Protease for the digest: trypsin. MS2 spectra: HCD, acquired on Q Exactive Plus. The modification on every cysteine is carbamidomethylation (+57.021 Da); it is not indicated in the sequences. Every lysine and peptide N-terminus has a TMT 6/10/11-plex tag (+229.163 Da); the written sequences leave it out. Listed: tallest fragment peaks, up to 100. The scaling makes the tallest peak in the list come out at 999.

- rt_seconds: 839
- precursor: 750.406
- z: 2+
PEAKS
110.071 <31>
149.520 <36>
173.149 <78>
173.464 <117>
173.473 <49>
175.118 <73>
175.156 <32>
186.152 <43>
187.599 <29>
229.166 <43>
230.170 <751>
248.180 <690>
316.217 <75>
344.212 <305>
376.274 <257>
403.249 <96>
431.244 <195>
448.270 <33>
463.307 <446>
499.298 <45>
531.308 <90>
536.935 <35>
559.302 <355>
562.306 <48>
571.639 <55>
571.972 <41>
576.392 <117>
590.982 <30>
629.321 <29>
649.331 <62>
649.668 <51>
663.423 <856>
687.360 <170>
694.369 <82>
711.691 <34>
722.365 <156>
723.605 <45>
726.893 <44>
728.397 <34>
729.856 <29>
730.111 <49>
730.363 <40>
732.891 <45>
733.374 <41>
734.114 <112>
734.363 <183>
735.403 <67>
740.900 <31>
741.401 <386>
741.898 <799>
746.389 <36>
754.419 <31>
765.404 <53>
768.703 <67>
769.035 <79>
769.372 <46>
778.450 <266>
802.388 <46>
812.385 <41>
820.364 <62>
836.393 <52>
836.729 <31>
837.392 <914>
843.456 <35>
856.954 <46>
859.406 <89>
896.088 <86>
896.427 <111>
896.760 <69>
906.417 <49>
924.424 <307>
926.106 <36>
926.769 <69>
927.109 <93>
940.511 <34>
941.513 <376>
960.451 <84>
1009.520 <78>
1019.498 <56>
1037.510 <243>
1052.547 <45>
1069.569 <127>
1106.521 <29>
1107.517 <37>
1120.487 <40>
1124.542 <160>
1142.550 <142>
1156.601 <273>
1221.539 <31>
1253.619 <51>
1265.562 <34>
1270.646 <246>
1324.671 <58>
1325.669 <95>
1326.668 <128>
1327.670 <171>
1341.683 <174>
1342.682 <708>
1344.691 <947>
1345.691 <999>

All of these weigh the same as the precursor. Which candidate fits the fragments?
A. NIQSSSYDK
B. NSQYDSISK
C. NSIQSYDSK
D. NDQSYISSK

B, sequence NSQYDSISK.

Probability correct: 0.99
Peak assignments:
whole tag	230.17
a_1	316.22
b_1	344.21
y_1	376.27
a_2	403.25
b_2	431.24
y_2	463.31
a_3	531.31
b_3	559.30
y_3	576.39
y_4	663.42
a_4	694.37
b_4	722.37
prec-H2O++	741.40
prec-NH3++	741.90
y_5	778.45
b_5-NH3	820.36
b_5	837.39
a_6	896.43
b_6-H2O	906.42
b_6	924.42
y_6	941.51
b_7-H2O	1019.50
b_7	1037.51
y_7-NH3	1052.55
y_7	1069.57
b_8-H2O	1106.52
b_8-NH3	1107.52
b_8	1124.54
y_8	1156.60